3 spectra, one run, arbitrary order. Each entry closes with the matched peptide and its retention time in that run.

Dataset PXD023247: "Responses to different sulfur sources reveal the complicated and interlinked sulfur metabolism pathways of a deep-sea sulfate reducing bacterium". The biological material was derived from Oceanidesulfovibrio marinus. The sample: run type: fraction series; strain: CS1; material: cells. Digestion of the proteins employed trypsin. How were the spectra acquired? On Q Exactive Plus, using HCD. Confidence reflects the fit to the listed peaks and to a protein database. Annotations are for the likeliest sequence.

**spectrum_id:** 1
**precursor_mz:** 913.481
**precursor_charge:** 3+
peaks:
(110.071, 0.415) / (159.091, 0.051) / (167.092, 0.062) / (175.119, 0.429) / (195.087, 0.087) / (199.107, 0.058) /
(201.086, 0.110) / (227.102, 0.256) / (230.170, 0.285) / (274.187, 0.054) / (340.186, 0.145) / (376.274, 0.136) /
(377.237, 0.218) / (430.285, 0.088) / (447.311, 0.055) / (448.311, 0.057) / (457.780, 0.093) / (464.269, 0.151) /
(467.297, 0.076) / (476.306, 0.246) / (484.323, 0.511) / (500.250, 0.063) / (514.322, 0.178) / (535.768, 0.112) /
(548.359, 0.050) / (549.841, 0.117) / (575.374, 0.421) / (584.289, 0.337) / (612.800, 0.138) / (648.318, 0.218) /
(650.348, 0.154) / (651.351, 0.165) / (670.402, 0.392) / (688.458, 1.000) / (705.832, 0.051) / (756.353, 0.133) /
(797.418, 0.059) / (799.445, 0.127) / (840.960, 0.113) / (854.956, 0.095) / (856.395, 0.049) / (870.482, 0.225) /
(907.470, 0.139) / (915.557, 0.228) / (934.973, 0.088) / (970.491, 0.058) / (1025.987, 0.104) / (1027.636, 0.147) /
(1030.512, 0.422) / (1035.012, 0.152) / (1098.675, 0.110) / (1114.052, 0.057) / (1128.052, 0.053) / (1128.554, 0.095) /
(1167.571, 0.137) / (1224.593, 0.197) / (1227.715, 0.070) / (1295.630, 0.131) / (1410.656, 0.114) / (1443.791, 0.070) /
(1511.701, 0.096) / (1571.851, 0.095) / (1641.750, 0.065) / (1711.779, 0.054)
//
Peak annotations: 175.119 -> y1, 274.187 -> y2, 484.323 -> y4, 670.402 -> y5, 799.445 -> y6, 870.482 -> y7, 1030.512 -> y8, 1167.571 -> y9, 584.289 -> y9++, 1224.593 -> y10, 612.800 -> y10++, 1295.630 -> y11, 648.318 -> y11++, 1410.656 -> y12, 705.832 -> y12++, 1511.701 -> y13, 756.353 -> y13++, 1711.779 -> y15, 856.395 -> y15++, 1025.987 -> y18++, 377.237 -> b1, 476.306 -> b2, 575.374 -> b3, 688.458 -> b4, 1027.636 -> b7, 1098.675 -> b8, 1227.715 -> b9, 1443.791 -> b11, 1571.851 -> b13, 854.956 -> b14++, 934.973 -> b15++, 970.491 -> b16++, 1035.012 -> b17++, 1128.052 -> b18++, 467.297 -> y4-NH3, 448.311 -> a2, 907.470 -> parent-H2O+++, 167.092 -> GH-CO internal, 195.087 -> GH internal, 199.107 -> PE-CO internal, 201.086 -> AE internal, 227.102 -> PE internal, 340.186 -> LPE internal, 110.071 -> imm(H), 159.091 -> imm(W), 230.170 -> intact tag, 1128.554 -> b18++ isotope
Top candidate: [TMT6plex]-FVVLPEIAETDAGHC[Carbamidomethyl]AEWPLVR (very strong)
Elution time: 56.0 minutes

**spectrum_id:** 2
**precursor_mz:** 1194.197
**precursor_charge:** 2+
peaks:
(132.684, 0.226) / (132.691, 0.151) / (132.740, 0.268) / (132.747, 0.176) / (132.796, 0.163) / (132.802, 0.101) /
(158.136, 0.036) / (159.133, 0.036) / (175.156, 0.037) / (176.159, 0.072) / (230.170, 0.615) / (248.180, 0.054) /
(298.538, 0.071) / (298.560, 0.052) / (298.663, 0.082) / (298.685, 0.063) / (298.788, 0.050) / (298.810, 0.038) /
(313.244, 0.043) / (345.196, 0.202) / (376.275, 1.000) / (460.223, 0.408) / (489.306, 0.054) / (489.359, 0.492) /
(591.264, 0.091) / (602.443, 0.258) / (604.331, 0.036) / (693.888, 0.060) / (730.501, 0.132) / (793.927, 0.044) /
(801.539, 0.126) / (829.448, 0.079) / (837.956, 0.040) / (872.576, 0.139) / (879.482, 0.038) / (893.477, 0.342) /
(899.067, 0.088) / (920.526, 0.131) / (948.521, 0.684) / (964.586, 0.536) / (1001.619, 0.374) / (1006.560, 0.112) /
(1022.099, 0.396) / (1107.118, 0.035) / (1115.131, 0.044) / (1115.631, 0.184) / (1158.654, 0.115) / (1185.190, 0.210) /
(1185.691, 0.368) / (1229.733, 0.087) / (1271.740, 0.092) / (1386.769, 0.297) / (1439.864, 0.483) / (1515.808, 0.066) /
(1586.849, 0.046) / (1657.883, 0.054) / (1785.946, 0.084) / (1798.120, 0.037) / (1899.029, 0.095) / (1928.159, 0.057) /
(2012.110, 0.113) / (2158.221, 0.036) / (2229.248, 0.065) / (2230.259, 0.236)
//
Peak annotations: 376.275 -> y1, 489.359 -> y2, 602.443 -> y3, 730.501 -> y4, 801.539 -> y5, 872.576 -> y6, 1001.619 -> y7, 1229.733 -> y9, 1439.864 -> y11, 899.067 -> y12++, 1928.159 -> y13, 964.586 -> y13++, 1022.099 -> y14++, 345.196 -> b1, 460.223 -> b2, 591.264 -> b3, 948.521 -> b4, 1158.654 -> b6, 1271.740 -> b7, 1386.769 -> b8, 693.888 -> b8++, 1515.808 -> b9, 1586.849 -> b10, 793.927 -> b10++, 1657.883 -> b11, 829.448 -> b11++, 1785.946 -> b12, 893.477 -> b12++, 1899.029 -> b13, 2012.110 -> b14, 1006.560 -> b14++, 920.526 -> a4, 1185.190 -> parent-H2O++, 1185.691 -> parent-NH3++, 489.306 -> MK[TMT6plex] internal, 604.331 -> DMK[TMT6plex] internal, 230.170 -> intact tag
Top candidate: [TMT6plex]-DDMK[TMT6plex]PILDEAAQIIK[TMT6plex] (very strong)
Elution time: 53.2 minutes

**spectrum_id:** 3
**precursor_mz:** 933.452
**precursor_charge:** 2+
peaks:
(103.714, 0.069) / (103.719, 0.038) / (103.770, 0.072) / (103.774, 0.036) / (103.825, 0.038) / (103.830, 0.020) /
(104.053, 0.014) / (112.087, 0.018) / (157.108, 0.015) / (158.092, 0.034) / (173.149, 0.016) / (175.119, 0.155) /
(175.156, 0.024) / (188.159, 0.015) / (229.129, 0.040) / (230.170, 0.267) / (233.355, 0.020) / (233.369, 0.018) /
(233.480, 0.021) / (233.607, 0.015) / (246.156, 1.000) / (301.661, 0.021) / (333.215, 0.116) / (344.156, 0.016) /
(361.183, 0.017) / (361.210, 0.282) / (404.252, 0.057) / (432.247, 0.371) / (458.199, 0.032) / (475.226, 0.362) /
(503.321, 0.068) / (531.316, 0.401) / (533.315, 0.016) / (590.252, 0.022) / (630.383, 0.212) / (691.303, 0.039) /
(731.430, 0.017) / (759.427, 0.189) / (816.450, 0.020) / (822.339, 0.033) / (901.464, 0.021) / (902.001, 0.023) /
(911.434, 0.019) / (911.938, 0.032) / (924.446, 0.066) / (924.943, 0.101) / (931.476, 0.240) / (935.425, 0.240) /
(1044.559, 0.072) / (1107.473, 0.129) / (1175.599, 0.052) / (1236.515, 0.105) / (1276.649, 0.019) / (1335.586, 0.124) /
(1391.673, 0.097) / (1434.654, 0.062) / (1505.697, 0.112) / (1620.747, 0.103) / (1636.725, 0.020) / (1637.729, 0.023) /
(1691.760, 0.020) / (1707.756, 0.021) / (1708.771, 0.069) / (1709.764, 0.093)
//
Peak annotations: 175.119 -> y1, 246.156 -> y2, 361.183 -> y3, 475.226 -> y4, 590.252 -> y5, 691.303 -> y6, 822.339 -> y7, 935.425 -> y8, 1107.473 -> y10, 1236.515 -> y11, 1335.586 -> y12, 1434.654 -> y13, 361.210 -> b1, 432.247 -> b2, 531.316 -> b3, 630.383 -> b4, 759.427 -> b5, 816.450 -> b6, 931.476 -> b7, 1044.559 -> b8, 1175.599 -> b9, 1276.649 -> b10, 1391.673 -> b11, 1620.747 -> b13, 157.108 -> y1-H2O, 158.092 -> y1-NH3, 229.129 -> y2-NH3, 344.156 -> y3-NH3, 458.199 -> y4-NH3, 333.215 -> a1, 404.252 -> a2, 503.321 -> a3, 731.430 -> a5, 924.446 -> parent-H2O++, 924.943 -> parent-NH3++, 104.053 -> imm(M), 112.087 -> imm(R-NH3), 230.170 -> intact tag
Top candidate: [TMT6plex]-MAVVEGDLMTDNDAR (very strong)
Elution time: 37.5 minutes